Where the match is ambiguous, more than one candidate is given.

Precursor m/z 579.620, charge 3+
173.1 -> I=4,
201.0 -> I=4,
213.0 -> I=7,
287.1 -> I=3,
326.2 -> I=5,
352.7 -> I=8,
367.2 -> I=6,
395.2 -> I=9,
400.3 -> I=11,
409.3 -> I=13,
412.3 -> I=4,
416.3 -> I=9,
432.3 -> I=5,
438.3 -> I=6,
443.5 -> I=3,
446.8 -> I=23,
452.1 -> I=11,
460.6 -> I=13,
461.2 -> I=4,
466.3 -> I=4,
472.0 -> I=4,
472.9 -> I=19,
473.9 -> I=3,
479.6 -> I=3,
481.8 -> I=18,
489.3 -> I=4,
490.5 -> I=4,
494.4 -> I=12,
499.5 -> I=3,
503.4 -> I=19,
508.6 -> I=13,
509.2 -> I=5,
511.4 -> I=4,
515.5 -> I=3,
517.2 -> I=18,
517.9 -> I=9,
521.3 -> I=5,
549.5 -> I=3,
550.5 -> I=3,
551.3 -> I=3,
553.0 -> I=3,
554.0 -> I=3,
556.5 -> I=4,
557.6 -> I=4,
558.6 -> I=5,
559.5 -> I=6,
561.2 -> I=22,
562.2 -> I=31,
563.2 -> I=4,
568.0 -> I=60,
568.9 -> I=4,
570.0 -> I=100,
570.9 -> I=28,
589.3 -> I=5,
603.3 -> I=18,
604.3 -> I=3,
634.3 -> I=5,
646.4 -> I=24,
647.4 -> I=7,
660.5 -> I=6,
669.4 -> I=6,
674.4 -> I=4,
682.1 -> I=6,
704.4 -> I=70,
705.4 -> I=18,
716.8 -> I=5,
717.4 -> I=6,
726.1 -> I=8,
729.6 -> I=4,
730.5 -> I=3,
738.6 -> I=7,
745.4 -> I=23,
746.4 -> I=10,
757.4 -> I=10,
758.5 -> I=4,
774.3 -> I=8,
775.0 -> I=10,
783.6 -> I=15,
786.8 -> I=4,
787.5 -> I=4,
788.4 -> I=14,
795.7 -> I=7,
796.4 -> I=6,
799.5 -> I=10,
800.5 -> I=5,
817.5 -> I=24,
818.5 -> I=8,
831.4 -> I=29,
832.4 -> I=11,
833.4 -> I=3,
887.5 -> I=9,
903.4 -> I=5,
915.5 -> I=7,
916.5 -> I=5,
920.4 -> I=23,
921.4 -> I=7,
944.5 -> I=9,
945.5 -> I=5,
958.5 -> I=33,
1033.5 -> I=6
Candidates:
1) GNDIKNDYLTNNIDK (prob. 0.99)
Modifications: none | Monoisotopic mass: 1735.8377 Da | Share of listed intensity explained: 32% | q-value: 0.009 | Neutral mass: 1735.838 Da | Order not fixed by the main ion series: G1-N2, K5-D7, N12-K15
Annotation: b3 287.1, b4 400.3, y7++ 409.3, y11+++ 446.8, b8++ 460.6, y8-H2O++ 481.8, y4 489.3, b10++ 568.0, y5 603.3, y5 isotope 604.3, y6 704.4, y6 isotope 705.4, b7 757.4, b7 isotope 758.5, y13++ 783.6, y7 817.5, y7 isotope 818.5, b8 920.4, b8 isotope 921.4, b9 1033.5

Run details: The digest was prepared with trypsin. Note that the data were acquired on LTQ Orbitrap Velos with CID fragmentation. MS2 resolution: low (0.5 m/z tolerance).